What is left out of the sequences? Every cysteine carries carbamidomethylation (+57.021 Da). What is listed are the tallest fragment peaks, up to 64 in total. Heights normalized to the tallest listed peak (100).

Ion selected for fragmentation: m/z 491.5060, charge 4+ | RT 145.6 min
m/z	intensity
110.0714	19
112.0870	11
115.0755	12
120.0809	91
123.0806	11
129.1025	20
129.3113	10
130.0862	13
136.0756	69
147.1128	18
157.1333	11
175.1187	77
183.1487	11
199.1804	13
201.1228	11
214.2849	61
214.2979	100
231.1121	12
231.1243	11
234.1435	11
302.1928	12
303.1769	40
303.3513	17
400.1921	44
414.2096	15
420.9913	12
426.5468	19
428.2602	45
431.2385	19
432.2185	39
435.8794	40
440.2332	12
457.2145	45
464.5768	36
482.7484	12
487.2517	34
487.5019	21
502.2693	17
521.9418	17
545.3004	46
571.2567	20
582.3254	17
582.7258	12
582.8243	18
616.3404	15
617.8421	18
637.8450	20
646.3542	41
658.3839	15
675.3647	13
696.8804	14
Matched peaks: none
Putative peptide: unknown
Observed mass: 1961.995 Da

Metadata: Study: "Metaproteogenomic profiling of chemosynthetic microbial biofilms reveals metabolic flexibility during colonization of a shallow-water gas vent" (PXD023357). Experimental condition: organism: microbial mat metagenome (Epsilon- and Gammaproteobacteria); material: filamentous microbial biofilm; setting: shallow-water marine gas vent, about 3 m depth; extract: total protein, Laemmli buffer and urea, in-gel trypsin digest; method: label-free nanoLC-MS/MS, C18, Q Exactive HF, data-dependent acquisition. Proteolytic enzyme: trypsin.